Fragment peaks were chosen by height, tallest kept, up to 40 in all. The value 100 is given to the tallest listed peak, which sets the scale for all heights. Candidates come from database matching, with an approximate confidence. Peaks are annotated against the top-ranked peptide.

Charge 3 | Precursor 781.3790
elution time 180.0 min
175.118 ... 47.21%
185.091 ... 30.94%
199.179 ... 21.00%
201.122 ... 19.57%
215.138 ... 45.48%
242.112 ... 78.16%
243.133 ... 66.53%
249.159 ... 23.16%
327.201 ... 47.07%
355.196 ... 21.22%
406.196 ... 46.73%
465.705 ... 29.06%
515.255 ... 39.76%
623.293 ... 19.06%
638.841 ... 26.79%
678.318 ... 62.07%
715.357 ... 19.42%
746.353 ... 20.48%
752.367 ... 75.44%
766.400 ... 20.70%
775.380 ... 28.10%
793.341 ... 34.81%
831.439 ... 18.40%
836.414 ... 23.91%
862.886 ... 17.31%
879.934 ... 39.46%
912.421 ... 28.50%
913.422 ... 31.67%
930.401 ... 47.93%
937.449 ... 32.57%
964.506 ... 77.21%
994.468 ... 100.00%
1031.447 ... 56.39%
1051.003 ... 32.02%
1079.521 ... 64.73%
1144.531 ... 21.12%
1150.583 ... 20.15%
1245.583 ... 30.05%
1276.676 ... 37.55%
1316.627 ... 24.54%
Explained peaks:
766.400,y6
964.506,y8 +PT
1150.583,y9 +W
862.886,y15++
912.421,y16++ +V
243.133,b2 +IE
406.196,b3 +Y
215.138,a2
Shortlist:
  IEYIVEDGASDWPTFAEK[Carbamidomethyl]SK, probability 0.25
  IEYIVEDGASDWPTFAE[Carbamidomethyl]KSK, probability 0.05
  another sequence or form, probability 0.70
Precursor neutral mass: 2341.115 Da

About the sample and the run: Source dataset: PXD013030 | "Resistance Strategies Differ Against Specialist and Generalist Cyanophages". Digestion enzyme: trypsin. Instrument used: Q Exactive. Fragmentation used: HCD.